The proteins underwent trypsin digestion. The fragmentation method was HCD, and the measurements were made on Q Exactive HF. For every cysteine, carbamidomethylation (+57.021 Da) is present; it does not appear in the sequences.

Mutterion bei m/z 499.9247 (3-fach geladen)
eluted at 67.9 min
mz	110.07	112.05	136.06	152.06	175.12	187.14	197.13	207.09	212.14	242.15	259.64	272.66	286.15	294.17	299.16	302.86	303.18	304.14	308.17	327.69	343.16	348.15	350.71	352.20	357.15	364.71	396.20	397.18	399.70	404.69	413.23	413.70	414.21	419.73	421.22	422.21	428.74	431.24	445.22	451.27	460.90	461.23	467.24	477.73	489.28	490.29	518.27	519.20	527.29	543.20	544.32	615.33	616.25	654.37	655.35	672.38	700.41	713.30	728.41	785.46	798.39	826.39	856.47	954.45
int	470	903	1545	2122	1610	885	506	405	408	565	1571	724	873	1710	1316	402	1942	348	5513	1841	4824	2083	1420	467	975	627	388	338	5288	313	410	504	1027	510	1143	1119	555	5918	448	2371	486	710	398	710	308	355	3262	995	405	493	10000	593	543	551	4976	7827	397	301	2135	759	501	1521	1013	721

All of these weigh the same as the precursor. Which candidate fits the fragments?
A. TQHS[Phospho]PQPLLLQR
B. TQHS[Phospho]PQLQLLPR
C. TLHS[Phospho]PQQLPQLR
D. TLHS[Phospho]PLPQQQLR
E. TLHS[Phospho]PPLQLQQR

Candidate E, TLHS[Phospho]PPLQLQQR. b and y ions with a match: 2 for A, 1 for B, 5 for C, 12 for D and 17 for E.

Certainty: fairly confident, 95%
Peak labels: 544.32 y4, 672.38 y5, 431.24 y3, 308.17 b6-98^2, 655.35 y5-17, 518.27 b5-98, 728.41 b7-98, 348.15 b6-18^2, 303.18 y2, 175.12 y1, 259.64 b5-98^2, 826.39 b7, 421.22 b4-98, 414.21 y3-17, 856.47 b8-98, 519.20 b4, 357.15 b6^2, 187.14 a2, 286.15 y2-17, 785.46 y6, 272.66 y4^2, 954.45 b8, 477.73 b8^2, 364.71 b7-98^2, 615.33 b6-98, 242.15 internal-LQ, 428.74 b8-98^2, 616.25 b5, 197.13 b2-18, 413.70 b7^2, 798.39 a7, 110.07 Imm-H, 352.20 b3, 413.23 y3-18, 527.29 y4-17, 490.29 y8^2, 404.69 b7-18^2, 713.30 b6